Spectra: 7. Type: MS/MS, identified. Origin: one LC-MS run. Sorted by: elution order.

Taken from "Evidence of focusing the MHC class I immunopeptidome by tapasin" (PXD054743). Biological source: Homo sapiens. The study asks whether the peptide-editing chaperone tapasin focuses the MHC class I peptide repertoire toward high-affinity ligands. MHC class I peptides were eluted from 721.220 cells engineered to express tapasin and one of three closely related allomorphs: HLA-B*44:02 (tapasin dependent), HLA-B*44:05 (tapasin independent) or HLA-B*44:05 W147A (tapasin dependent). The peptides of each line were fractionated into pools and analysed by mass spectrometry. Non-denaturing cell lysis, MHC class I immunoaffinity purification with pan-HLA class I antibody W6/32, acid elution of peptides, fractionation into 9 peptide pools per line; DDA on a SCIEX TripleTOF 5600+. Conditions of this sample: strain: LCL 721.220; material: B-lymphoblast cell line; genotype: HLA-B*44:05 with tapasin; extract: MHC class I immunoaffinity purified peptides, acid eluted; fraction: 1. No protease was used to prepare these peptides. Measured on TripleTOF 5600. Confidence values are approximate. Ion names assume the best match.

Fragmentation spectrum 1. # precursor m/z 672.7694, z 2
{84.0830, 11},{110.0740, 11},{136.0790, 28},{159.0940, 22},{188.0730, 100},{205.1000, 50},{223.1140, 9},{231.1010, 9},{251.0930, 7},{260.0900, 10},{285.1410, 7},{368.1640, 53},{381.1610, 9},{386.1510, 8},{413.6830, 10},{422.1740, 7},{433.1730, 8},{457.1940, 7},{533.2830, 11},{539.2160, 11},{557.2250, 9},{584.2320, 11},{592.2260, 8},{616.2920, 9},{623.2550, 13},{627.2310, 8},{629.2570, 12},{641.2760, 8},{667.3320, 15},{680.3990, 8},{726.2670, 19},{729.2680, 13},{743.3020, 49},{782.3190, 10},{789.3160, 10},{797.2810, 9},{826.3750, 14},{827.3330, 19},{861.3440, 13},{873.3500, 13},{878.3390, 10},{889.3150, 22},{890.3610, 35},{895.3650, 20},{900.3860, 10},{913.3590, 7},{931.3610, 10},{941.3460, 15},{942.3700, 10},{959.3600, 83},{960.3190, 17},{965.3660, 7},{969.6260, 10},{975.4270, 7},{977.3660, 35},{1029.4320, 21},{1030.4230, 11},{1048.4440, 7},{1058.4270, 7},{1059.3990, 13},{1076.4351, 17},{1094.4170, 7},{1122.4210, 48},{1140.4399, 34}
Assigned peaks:
y1	205.1000
y2	368.1640
b2	231.1010
b5	629.2570
b6	743.3020
b7	890.3610
b8	977.3660
b9	1140.4399
b8-H2O	959.3600
b9-H2O	1122.4210
immonium H	110.0740
immonium W	159.0940
Candidate peptides:
- TEHFNNM[+15.9949]SYW 98%
Elemental formula: C60H77N15O19S; Share of listed intensity explained: 39%; Bonds covered: 6 of 9

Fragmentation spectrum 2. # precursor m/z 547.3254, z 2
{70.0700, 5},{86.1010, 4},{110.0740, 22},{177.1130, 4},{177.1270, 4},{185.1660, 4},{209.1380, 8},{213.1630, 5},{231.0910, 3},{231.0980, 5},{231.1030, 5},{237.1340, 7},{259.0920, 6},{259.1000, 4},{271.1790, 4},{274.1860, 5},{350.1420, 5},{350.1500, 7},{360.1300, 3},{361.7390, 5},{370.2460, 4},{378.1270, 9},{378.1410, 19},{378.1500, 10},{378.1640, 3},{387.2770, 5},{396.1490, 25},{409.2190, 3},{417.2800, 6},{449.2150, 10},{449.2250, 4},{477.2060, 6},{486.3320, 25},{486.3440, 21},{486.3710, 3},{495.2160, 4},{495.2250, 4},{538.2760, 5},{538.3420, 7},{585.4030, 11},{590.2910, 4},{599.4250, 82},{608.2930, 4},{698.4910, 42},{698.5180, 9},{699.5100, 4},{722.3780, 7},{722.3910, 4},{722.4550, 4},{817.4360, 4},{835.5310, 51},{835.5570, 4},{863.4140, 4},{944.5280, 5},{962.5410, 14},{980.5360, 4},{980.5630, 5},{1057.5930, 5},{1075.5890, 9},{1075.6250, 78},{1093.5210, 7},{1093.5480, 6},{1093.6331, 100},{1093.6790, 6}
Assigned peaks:
y3	387.2770
y4	486.3440
y5	599.4250
y6	698.4910
y7	835.5570
b2	259.0920
b3	396.1490
b4	495.2160
b5	608.2930
b8	962.5410
y2-NH3	271.1790
y3-NH3	370.2460
b3-H2O	378.1410
b4-H2O	477.2060
b5-H2O	590.2910
b8-H2O	944.5280
a2	231.0980
precursor	1093.6331
immonium H	110.0740
Candidate peptides:
- EEHVLVVRL 99%
Elemental formula: C49H84N14O14; Share of listed intensity explained: 50%; Bonds covered: 6 of 8

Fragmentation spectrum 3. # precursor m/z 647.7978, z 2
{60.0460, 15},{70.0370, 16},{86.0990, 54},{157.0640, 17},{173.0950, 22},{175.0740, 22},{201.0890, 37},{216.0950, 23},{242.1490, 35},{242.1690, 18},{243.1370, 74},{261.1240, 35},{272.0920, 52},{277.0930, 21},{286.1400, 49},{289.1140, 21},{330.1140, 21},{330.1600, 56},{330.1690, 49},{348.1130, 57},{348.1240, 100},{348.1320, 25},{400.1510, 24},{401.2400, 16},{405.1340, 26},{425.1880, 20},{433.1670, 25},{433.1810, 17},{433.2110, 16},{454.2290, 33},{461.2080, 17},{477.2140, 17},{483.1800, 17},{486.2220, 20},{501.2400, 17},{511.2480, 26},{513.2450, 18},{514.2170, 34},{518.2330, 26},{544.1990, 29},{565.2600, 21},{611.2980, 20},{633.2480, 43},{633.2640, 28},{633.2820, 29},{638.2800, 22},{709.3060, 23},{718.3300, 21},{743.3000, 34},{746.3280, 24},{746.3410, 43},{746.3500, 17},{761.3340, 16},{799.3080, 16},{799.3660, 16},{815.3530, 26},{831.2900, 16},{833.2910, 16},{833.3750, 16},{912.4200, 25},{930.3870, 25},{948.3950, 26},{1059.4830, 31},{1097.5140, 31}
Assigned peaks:
b2	201.0890
b3	348.1240
b4	461.2080
b5	518.2330
b6	633.2480
b7	746.3410
b8	833.3750
b9	948.3950
y2-H2O	242.1490
y2-NH3	243.1370
y3-NH3	330.1690
b3-H2O	330.1140
b5-CH4SO	454.2290
b8-H2O	815.3530
b9-H2O	930.3870
a2	173.0950
a4	433.2110
int(LGD)	286.1400
immonium L/I	86.0990
Candidate peptides:
- AEM[+15.9949]LGDLSDSQL 99%
Elemental formula: C52H87N13O23S; Share of listed intensity explained: 40%; Bonds covered: 8 of 11

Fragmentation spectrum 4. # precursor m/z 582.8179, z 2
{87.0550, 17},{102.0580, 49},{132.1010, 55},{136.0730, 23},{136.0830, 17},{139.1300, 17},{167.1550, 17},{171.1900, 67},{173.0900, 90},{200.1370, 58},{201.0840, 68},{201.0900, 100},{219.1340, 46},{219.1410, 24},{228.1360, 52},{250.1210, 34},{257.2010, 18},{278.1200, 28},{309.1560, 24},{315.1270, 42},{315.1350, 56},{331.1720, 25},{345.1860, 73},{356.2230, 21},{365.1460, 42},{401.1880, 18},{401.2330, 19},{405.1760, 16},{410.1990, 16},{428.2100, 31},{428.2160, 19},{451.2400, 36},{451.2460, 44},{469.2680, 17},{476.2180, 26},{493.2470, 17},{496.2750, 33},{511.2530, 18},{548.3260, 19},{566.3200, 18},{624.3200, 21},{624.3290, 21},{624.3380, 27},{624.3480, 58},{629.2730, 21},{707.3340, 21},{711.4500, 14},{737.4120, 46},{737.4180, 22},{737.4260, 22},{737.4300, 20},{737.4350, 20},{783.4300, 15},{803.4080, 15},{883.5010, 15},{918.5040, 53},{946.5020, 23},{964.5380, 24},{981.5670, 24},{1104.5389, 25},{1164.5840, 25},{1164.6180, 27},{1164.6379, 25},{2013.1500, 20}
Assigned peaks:
y1	132.1010
y2	219.1340
y5	624.3380
y6	737.4180
y8	964.5380
b2	201.0840
b3	315.1270
b4	428.2160
b7	783.4300
b8	946.5020
b4-H2O	410.1990
a2	173.0900
a8	918.5040
precursor	1164.6180
int(NYS)	365.1460
immonium N	87.0550
immonium Y	136.0730
Candidate peptides:
- AENLLKNYSL 99%
Elemental formula: C52H85N13O17; Share of listed intensity explained: 30%; Bonds covered: 7 of 9

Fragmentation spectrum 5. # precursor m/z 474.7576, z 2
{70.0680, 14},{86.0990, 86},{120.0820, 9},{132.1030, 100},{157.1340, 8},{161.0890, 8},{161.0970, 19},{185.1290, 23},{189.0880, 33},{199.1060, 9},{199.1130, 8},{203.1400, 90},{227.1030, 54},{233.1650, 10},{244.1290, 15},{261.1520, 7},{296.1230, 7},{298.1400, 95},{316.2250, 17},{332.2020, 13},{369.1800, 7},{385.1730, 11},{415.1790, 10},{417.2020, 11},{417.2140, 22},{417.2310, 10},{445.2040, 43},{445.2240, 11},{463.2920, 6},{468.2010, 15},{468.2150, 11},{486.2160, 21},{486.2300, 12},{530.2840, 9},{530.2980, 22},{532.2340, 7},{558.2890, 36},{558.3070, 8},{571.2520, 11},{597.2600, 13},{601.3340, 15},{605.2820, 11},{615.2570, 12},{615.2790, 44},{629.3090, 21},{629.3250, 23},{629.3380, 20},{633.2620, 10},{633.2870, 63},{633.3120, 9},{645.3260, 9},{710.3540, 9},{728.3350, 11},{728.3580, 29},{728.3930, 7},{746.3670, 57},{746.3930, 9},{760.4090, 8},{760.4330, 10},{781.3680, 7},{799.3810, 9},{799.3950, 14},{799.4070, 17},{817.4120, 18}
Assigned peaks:
y1	132.1030
y2	203.1400
y3	316.2250
y4	463.2920
y7	760.4330
b2	189.0880
b4	415.1790
b5	486.2160
b6	633.2870
b7	746.3670
b8	817.4120
y2-H2O	185.1290
b5-H2O	468.2150
b6-H2O	615.2790
b7-H2O	728.3580
b8-H2O	799.3950
a2	161.0890
int(PE)	227.1030
int(PEA)	298.1400
int(SPEA)	385.1730
immonium P	70.0680
immonium L/I	86.0990
immonium F	120.0820
Candidate peptides:
- TSPEAFLAL 99%
Elemental formula: C44H69N9O14; Share of listed intensity explained: 61%; Bonds covered: 6 of 8

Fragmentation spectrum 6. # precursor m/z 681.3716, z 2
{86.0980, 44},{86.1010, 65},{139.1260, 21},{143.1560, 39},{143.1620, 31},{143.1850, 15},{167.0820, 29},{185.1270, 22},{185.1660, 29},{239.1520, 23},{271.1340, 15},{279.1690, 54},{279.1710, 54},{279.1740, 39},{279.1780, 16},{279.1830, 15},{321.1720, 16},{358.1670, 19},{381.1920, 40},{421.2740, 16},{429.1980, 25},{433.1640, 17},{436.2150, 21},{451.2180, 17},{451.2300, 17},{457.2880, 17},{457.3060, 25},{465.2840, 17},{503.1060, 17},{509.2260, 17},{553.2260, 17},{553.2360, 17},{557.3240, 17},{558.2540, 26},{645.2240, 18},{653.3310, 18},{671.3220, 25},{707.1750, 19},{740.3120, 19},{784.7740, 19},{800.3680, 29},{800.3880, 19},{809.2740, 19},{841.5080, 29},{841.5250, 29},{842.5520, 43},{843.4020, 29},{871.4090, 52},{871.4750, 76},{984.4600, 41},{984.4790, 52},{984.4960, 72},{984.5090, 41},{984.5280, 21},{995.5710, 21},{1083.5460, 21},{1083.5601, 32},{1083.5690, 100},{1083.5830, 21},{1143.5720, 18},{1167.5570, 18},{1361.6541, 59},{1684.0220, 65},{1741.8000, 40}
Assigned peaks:
y2	279.1710
b5	558.2540
b7	800.3880
b8	871.4090
b8 2+	436.2150
b9	984.4960
b10	1083.5690
int(DEIA)	429.1980
immonium L/I	86.0980
Candidate peptides:
- AENKDEIALVLF 90%
Elemental formula: C62H100N14O20; Share of listed intensity explained: 21%; Bonds covered: 5 of 11

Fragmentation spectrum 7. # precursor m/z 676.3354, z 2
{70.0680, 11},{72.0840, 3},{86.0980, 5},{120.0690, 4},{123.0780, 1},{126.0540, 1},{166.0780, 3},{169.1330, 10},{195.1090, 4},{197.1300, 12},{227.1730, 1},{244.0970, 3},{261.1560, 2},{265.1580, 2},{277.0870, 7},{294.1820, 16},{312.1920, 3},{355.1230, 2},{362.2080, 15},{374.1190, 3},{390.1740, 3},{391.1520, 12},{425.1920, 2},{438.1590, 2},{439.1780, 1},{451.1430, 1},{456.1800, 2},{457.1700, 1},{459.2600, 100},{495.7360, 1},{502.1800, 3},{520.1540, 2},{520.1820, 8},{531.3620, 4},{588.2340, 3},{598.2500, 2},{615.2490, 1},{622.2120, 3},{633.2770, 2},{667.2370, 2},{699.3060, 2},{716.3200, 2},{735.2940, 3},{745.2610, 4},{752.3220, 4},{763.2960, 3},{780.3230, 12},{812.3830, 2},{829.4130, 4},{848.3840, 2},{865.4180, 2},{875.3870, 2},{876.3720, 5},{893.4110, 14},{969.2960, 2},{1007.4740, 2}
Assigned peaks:
y2	265.1580
y3	362.2080
y4	459.2600
b2	277.0870
b5	667.2370
b6	780.3230
b7	893.4110
b6-NH3	763.2960
b7-CH4SO	829.4130
b7-H2O	875.3870
b7-NH3	876.3720
a7	865.4180
int(PV-CO)	169.1330
int(PV)	197.1300
int(PPV)	294.1820
immonium L/I	86.0980
Candidate peptides:
- M[+15.9949]ENEFLLPPVF 99%
Elemental formula: C64H94N12O18S; Share of listed intensity explained: 64%; Bonds covered: 6 of 10